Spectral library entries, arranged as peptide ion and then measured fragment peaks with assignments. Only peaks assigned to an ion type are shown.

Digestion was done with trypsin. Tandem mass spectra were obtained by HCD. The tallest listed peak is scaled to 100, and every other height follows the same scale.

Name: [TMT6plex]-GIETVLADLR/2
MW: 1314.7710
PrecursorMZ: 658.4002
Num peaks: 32
112.088 2 imm. R-NH3
157.110 1 y1-H2O
158.094 6 y1-NH3
175.121 26 y1
201.125 4 TV internal
230.172 13 whole tag
259.198 2 a1
271.178 8 y2-NH3
287.194 9 b1
288.205 100 y2
300.158 4 LAD internal
372.285 7 a2
386.207 2 y3-NH3
400.279 8 b2
403.233 1 y3
457.245 1 y4-NH3
501.330 3 a3
529.324 13 b3
587.356 1 y5
602.378 3 a4
612.362 4 b4-H2O
630.373 16 b4
649.394 2 prec-H2O++
686.426 1 y6
701.446 5 a5
711.430 2 b5-H2O
729.442 15 b5
787.476 3 y7
842.528 8 b6
913.565 3 b7
916.520 2 y8
1028.594 26 b8
Reliability: confident

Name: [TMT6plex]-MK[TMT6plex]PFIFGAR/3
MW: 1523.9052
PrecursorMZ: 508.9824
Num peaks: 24
112.088 7 imm. R-NH3
120.082 23 imm. F
158.094 19 y1-NH3
175.120 54 y1
230.172 100 whole tag
286.153 11 y3-NH3
303.179 5 y3
333.217 11 a1
358.213 4 PFI internal
359.741 40 b2++
361.213 15 b1
408.263 3 b3++
433.228 9 y4-NH3
450.252 13 y4
481.802 27 b4++
502.982 12 prec-H2O+++
538.345 24 b5++
563.338 10 y5
582.864 11 y8++
611.879 13 b6++
640.391 16 b7++
675.907 23 b8++
710.409 7 y6
807.456 37 y7
Reliability: confident

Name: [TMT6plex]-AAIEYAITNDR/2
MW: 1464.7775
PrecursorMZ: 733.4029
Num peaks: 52
102.056 3 imm. E
112.088 11 imm. R-NH3
136.077 28 imm. Y
157.110 2 y1-H2O
157.135 13 AI-CO internal
158.094 14 y1-NH3
175.121 100 y1
185.130 8 AI internal
215.141 5 IT internal
216.100 4 TN internal
230.081 4 ND internal
230.172 91 whole tag
235.110 5 YA internal
243.136 5 IE internal
265.120 3 EY-CO internal
273.120 14 y2-NH3
273.214 31 a1
286.178 2 AIT internal
290.147 8 y2
293.114 4 EY internal
301.209 51 b1
314.173 7 AIE internal
331.128 5 TND internal
344.253 17 a2
346.143 4 EYA-H2O internal
364.153 7 EYA internal
372.248 56 b2
387.166 12 y3-NH3
404.192 6 y3
406.202 4 IEY internal
449.243 3 YAIT internal
457.339 10 a3
477.240 5 AIEY internal
485.333 27 b3
488.216 8 y4-NH3
505.242 8 y4
574.297 2 y10-H2O++
586.384 7 a4
614.377 57 b4
618.329 4 y5
689.365 7 y6
749.447 5 a5
777.443 29 b5
820.485 2 a6
848.480 33 b6
852.429 16 y7
961.563 7 b7
981.474 10 y8
982.476 10 y8 iso1
1062.622 2 b8
1094.559 7 y9
1165.601 12 y10
Reliability: confident

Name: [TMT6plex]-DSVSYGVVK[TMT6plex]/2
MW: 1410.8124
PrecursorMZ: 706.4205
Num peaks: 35
136.077 6 imm. Y
159.115 3 SV-CO internal
187.109 2 SV internal
223.109 3 SY-CO internal
230.172 100 whole tag
251.105 4 SY internal
308.126 7 SYG internal
320.163 2 YGV internal
345.200 60 b1
376.279 69 y1
404.238 29 a2
407.195 5 VSYG internal
414.221 4 b2-H2O
432.233 63 b2
475.349 38 y2
503.308 29 a3
513.293 4 b3-H2O
531.303 38 b3
574.418 10 y3
590.341 8 a4
600.326 11 b4-H2O
618.335 40 b4
631.440 34 y4
697.416 10 prec-H2O++
753.402 12 a5
763.389 10 b5-H2O
781.399 18 b5
794.506 16 y5
838.421 47 b6
881.537 27 y6
909.498 12 a7
937.490 28 b7
980.600 6 y7
1036.562 17 b8
1067.641 15 y8
Reliability: confident

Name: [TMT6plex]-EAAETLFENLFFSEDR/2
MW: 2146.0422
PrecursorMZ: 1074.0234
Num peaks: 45
102.055 6 imm. E
112.087 11 imm. R-NH3
120.081 53 imm. F
158.093 13 y1-NH3
175.119 100 y1
200.140 6 NL-CO internal
201.087 4 AE internal
217.084 6 SE internal
228.135 7 NL internal
230.171 96 whole tag
244.092 5 EN internal
249.122 5 FE-CO internal
261.160 4 LF internal
273.118 15 y2-NH3
277.117 14 FE internal
290.146 26 y2
331.218 46 a1
359.214 79 b1
375.206 5 NLF internal
391.161 15 FEN internal
402.257 19 a2
419.192 5 y3
430.252 49 b2
473.292 8 a3
489.191 5 y4-NH3
501.289 32 b3
504.246 6 LFEN internal
506.221 9 y4
602.335 11 a4
630.331 44 b4
636.266 4 y5-NH3
653.289 6 y5
703.384 7 a5
713.369 14 b5-H2O
731.379 40 b5
816.462 5 a6
826.448 12 b6-H2O
844.466 35 b6
991.534 16 b7
1027.481 11 y8
1120.574 12 b8
1156.525 5 y9
1234.613 11 b9
1303.604 7 y10
1517.736 5 y12
Reliability: probable